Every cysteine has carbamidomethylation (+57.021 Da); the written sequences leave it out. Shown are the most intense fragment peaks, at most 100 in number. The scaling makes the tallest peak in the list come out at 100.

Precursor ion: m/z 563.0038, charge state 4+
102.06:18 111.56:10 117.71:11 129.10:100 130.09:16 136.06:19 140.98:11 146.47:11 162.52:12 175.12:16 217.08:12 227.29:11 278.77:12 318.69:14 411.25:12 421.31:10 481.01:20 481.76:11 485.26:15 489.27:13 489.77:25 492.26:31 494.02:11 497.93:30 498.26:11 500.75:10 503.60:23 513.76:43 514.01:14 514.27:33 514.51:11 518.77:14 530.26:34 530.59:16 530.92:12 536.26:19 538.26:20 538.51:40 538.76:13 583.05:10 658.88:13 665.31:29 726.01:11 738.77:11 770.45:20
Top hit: not identified

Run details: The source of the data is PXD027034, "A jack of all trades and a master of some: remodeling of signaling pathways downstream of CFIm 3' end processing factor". Sample from Homo sapiens. Recorded for this sample: material: cultured cells (cell line). Instrument for these spectra: Q Exactive HF. Fragment m/z values are accurate only to about 0.5.